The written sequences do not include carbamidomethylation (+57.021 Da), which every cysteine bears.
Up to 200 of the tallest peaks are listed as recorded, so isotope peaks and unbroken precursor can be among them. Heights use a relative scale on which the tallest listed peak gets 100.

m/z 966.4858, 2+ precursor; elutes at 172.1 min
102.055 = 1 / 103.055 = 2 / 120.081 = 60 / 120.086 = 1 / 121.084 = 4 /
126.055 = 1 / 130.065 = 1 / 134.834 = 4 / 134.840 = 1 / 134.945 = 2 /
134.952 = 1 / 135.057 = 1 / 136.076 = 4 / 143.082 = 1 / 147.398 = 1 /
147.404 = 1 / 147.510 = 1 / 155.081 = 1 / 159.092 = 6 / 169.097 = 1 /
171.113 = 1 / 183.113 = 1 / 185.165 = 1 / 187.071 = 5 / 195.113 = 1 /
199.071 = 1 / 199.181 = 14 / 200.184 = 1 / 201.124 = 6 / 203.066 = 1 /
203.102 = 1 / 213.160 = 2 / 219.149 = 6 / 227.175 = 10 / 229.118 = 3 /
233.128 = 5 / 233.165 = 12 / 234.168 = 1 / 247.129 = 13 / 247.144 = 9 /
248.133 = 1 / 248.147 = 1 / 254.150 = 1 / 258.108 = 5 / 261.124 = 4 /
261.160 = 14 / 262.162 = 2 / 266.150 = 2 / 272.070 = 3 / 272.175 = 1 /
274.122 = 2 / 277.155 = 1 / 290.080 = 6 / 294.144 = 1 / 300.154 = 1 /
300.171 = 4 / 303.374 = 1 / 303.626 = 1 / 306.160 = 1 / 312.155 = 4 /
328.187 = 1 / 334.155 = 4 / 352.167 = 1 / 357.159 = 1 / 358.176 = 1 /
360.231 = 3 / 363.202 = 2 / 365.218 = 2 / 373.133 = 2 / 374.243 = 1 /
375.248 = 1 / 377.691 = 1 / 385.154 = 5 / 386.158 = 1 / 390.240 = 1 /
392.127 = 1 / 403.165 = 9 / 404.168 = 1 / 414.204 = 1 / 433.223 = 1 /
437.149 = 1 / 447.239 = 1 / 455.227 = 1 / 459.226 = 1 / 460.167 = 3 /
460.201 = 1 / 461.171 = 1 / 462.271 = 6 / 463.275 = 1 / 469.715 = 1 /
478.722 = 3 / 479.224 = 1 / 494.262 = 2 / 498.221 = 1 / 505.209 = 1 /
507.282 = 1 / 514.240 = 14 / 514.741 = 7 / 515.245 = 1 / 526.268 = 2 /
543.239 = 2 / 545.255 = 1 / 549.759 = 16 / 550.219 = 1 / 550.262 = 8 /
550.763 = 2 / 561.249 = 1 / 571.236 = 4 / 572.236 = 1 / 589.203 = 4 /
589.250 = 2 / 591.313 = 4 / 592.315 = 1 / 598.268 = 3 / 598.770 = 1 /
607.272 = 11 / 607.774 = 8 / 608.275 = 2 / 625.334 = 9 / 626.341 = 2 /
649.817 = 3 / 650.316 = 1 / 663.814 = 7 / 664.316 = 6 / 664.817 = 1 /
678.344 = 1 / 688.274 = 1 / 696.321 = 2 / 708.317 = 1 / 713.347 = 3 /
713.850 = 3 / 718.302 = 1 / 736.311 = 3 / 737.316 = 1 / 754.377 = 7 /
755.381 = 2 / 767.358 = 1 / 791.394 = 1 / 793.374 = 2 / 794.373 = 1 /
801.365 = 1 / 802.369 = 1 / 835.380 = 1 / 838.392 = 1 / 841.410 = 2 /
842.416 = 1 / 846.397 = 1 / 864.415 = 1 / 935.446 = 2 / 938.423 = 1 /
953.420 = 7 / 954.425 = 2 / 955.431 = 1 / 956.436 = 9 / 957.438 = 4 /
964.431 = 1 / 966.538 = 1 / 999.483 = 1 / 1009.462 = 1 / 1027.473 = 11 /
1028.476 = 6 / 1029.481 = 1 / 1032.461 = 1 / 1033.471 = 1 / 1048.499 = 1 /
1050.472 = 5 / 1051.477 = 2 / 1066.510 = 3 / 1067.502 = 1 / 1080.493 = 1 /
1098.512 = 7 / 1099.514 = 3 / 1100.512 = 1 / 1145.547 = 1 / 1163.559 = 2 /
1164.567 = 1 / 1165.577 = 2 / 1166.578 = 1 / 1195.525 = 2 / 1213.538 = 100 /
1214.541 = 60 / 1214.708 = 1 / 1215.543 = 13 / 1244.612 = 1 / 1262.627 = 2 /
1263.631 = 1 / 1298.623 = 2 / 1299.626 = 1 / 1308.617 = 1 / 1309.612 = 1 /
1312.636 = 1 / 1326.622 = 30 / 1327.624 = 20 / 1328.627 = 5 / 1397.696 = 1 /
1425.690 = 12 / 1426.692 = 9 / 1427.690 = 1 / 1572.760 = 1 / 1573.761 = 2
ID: YPPPAVESDAADIVFLID
Confidence: 0.85
Other contenders: PYPPAVESDAADIVFLID [0.15]
Modified residues: none
Formula: C90H134N18O29
Matched intensity: 67%
Organism: Homo sapiens
Residues whose order the peaks leave open: Y1-P2, I17-D18
Peak identities (first sequence):
imm(E): 102.06
imm(F): 120.08
imm(F) iso1: 121.08
imm(Y): 136.08
internal AA: 143.08
internal PA: 169.10
internal AV: 171.11
internal IV-CO: 185.17
internal DA: 187.07
internal PP: 195.11
internal LI-CO: 199.18
internal LI-CO iso1: 200.18
internal SD: 203.07
internal IV: 213.16
internal VF-CO: 219.15
internal LI: 227.18
y2-H2O: 229.12
a2: 233.13
internal FL-CO: 233.17
internal FL-CO iso1: 234.17
y2: 247.13
internal VF: 247.14
y2 iso1: 248.13
internal VF iso1: 248.15
internal DAA: 258.11
b2: 261.12
internal FL: 261.16
internal FL iso1: 262.16
internal PPA: 266.15
internal AVE: 300.15
internal DIV: 328.19
b3: 358.18
internal IVF: 360.23
internal PPPA: 363.20
internal PPAV: 365.22
internal DAAD: 373.13
internal FLI: 374.24
internal FLI iso1: 375.25
b4: 455.23
internal PPPAV: 462.27
internal PPPAV iso1: 463.28
internal PPAVE: 494.26
y4: 507.28
b5: 526.27
internal PPPAVE: 591.31
internal PPPAVE iso1: 592.32
b6: 625.33
b6 iso1: 626.34
b7: 754.38
b7 iso1: 755.38
b8: 841.41
b8 iso1: 842.42
b9-H2O: 938.42
b9: 956.44
b9 iso1: 957.44
a10: 999.48
b10-H2O: 1009.46
b10: 1027.47
b10 iso1: 1028.48
b10 iso2: 1029.48
b11-H2O: 1080.49
b11: 1098.51
b11 iso1: 1099.51
b11 iso2: 1100.51
b12-H2O: 1195.53
b12: 1213.54
b12 iso1: 1214.54
b12 iso2: 1215.54
a13: 1298.62
a13 iso1: 1299.63
b13-H2O: 1308.62
b13-H2O iso1: 1309.61
b13: 1326.62
b13 iso1: 1327.62
b13 iso2: 1328.63
a14: 1397.70
b14: 1425.69
b14 iso1: 1426.69
b14 iso2: 1427.69
b15: 1572.76
b15 iso1: 1573.76

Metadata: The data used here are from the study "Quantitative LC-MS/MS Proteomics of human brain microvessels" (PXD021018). The sample is from Homo sapiens. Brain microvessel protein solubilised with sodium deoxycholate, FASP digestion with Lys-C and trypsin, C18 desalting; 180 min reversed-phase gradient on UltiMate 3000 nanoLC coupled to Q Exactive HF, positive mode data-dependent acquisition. Experimental condition: material: brain microvessels; extract: tryptic peptides (FASP). Enzyme used for proteolysis: trypsin. Acquisition: HCD on Q Exactive HF.